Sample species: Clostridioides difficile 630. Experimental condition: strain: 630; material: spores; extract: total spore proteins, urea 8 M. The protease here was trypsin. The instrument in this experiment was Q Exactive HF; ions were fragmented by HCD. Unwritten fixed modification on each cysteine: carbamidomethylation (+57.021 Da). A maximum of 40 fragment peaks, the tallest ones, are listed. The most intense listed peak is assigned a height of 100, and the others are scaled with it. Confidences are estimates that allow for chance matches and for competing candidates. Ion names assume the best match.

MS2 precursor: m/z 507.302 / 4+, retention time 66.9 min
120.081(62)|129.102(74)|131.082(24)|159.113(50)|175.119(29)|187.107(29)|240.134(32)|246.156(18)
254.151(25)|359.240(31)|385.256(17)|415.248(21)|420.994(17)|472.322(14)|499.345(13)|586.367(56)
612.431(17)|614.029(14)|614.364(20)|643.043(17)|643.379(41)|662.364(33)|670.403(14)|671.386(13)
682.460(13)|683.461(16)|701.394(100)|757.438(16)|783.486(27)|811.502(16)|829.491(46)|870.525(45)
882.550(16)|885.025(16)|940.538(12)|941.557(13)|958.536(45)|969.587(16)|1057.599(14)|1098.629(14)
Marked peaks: y1 = 175.12 | y2 = 246.16 | y3 = 359.24 | y4 = 472.32 | y5 = 586.37 | y6 = 701.39 | y7 = 829.49 | y7^2 = 415.25 | y8 = 958.54 | y9 = 1057.60 | y15^2 = 885.03 | y16^3 = 614.03 | y17^3 = 643.04 | b2 = 187.11 | b7 = 757.44 | b9 = 969.59 | b3-H2O = 240.13 | a2 = 159.11 | Imm-F = 120.08 | y16^3+i = 614.36
Likeliest peptide: VSAFVRPVLVEKDNILAR
Conf.: very strong
Lower-ranked matches: none found
Elemental formula: C92H156N26O25; Cleavages seen: 13 of 17; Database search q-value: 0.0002; Source protein: Homoserine dehydrogenase (hom2, Q186D4); Taxon: Clostridioides difficile; Order taken from the database: F4-P7, V8-L9